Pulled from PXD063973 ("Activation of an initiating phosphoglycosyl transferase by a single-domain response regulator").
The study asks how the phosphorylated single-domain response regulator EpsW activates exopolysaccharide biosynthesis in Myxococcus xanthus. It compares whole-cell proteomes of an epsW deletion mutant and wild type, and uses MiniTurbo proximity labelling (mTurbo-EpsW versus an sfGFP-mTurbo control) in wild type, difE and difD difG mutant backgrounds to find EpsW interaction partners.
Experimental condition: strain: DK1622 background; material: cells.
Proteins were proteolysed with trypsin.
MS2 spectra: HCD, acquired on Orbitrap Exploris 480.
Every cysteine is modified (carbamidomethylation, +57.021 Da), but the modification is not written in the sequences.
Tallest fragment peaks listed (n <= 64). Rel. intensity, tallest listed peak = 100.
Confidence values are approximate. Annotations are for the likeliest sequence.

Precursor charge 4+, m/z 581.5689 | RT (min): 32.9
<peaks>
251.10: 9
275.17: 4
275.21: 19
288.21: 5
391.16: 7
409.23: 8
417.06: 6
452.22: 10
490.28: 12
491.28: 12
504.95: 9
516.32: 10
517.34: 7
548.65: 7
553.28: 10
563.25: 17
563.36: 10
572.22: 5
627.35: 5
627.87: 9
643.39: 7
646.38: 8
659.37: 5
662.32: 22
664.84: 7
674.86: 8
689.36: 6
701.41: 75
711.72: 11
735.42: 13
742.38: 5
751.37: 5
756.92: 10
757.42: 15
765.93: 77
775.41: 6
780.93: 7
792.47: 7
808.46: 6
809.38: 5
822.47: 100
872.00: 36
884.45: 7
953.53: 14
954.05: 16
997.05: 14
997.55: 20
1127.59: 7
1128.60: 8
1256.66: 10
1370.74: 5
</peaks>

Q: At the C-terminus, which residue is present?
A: Lysine (K).

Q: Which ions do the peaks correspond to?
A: 251.10: internal-SY, 275.21: y2, 517.34: y4, 548.65: y13 3+, 563.25: b6-H2O, 563.36: y9 2+, 627.87: y10 2+, 646.38: y5, 662.32: b7-H2O, 701.41: y11 2+, 756.92: y12-H2O 2+, 757.42: y12-NH3 2+, 765.93: y12 2+, 775.41: b8-H2O, 822.47: y13 2+, 872.00: y14 2+, 953.53: y15 2+, 997.05: y16 2+, 997.55: y16 2+ iso1

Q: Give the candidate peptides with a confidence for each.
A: ATGTSYVLEFERPLIELEKK
Estimated confidence: 0.99

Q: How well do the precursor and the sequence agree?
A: Expected m/z 581.5691; deviation -0.3 ppm.

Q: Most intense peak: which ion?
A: m/z 822.47 = y13 2+; the last 13 residues (LEFERPLIELEKK), charge 2+.

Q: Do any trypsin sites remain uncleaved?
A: Missed after K19; count 1.

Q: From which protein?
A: Acetyl-coenzyme A carboxylase carboxyl transferase subunit alpha (accA, Q1D555), residues 2 to 21.